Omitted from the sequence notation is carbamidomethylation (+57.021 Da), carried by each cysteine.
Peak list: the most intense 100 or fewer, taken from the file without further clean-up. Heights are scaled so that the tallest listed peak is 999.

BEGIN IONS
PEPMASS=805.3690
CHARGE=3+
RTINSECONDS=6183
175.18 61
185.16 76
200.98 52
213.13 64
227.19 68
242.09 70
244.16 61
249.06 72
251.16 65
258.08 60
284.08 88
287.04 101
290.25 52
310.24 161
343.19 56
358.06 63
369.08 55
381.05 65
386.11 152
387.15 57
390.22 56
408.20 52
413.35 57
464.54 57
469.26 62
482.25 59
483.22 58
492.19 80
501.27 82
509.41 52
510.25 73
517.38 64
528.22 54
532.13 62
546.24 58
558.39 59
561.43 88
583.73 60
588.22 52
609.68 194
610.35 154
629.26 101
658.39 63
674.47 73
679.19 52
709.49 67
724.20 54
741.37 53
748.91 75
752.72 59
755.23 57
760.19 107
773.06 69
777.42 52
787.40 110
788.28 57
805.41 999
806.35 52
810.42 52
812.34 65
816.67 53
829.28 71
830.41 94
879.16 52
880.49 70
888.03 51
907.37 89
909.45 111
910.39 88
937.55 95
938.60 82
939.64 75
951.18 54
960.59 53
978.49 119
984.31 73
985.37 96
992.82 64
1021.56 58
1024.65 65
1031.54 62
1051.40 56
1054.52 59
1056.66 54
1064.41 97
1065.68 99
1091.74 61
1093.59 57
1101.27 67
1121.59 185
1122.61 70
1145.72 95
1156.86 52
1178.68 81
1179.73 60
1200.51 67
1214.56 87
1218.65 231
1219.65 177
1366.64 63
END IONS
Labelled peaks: 213.13 (y_3^2) | 287.04 (b_2) | 310.24 (y_2) | 386.11 (b_3) | 408.20 (y_3-NH3) | 501.27 (b_4) | 561.43 (y_10^2) | 609.68 (y_11^2) | 629.26 (b_5) | 709.49 (y_6) | 760.19 (b_6) | 810.42 (y_7) | 907.37 (b_7) | 909.45 (y_8) | 978.49 (b_8) | 1024.65 (y_9) | 1064.41 (y_19^2) | 1121.59 (y_10) | 1122.61 (y_10 13C) | 1218.65 (y_11) | 1219.65 (y_11 13C)
Match: [Formyl]-EEVDQMFAAFPPDVTGNLDYK
Probability: 0.90
Modified residues: formylation on the N-terminus; Chemical formula: C108H156N24O37S; Monoisotopic mass: 2413.0784 Da; Error: +2.8 ppm; Backbone bonds with an ion: 15 of 20; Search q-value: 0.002; Source protein: Myosin regulatory light chain 2, ventricular/cardiac muscle isoform (MYL2, P10916); Protein positions: 133-153; Organism: Homo sapiens; Observed mass: 2413.085 Da; Order not shown by the fragments: E1-E2, A9-F10, G16-L18, Y20-K21

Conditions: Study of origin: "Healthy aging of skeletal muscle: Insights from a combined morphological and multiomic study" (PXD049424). The sample was sourced from Homo sapiens. Sample details: material: skeletal muscle biopsy; clinical group: healthy (no neuromuscular disorder); extract: whole tissue protein lysate, tryptic digest. Digestion enzyme: trypsin. Recorded with HCD fragmentation (instrument: Orbitrap Fusion Lumos). Fragment tolerance: 0.5 m/z.